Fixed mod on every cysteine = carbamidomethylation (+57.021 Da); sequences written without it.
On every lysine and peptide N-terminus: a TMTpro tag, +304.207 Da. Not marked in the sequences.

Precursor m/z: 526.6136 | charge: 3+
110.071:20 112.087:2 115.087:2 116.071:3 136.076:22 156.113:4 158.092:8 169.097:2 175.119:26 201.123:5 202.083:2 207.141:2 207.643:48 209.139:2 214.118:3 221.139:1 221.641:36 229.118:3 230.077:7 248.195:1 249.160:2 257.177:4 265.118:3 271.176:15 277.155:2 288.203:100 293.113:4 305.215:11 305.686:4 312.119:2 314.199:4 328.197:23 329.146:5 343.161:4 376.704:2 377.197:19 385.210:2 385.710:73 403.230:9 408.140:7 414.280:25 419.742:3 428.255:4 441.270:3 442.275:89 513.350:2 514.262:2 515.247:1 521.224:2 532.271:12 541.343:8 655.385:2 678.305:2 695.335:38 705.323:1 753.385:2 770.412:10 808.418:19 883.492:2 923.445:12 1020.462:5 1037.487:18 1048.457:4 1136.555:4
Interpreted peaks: 175.119 y_1 +R, 288.203 y_2 +L, 403.230 y_3 +D, 532.271 y_4 +E, 695.335 y_5 +Y, 808.418 y_6 +L, 923.445 y_7 +D, 1037.487 y_8 +N, 1136.555 y_9 +V, 442.275 b_1 +H, 221.641 b_1++, 541.343 b_2 +V, 271.176 b_2++, 655.385 b_3 +N, 328.197 b_3++, 770.412 b_4 +D, 385.710 b_4++, 883.492 b_5 +L, 158.092 y_1-NH3, 514.262 y_4-H2O, 515.247 y_4-NH3, 678.305 y_5-NH3, 1020.462 y_8-NH3, 753.385 b_4-NH3, 376.704 b_4-H2O++, 377.197 b_4-NH3++, 414.280 a_1, 513.350 a_2, 201.123 int DL-CO, 202.083 int ND-CO, 214.118 int VN, 229.118 int DL, 230.077 int ND, 249.160 int LY-CO, 265.118 int YE-CO, 277.155 int LY, 293.113 int YE, 329.146 int VND, 343.161 int NDL, 408.140 int YED, 521.224 int DLYE, 110.071 immonium H, 112.087 immonium R-NH3, 136.076 immonium Y, 305.215 whole tag
Leading candidate: HVNDLYEDLR
Certainty: 99%
PTMs: only the fixed ones
Molecular formula: C63[13C]7H109N17[15N]2O22
Error: +1.2 ppm
Explained intensity: 87%
Bonds covered: 9 of 9
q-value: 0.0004
From protein: Dystonin (DST, Q03001)
Observed mass: 1576.819 Da
Order not shown by the fragments: none

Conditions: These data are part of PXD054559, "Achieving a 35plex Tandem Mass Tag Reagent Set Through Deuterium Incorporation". The sample comes from Homo sapiens. The sample: material: cells. For digestion, trypsin was used. Fragmentation = HCD.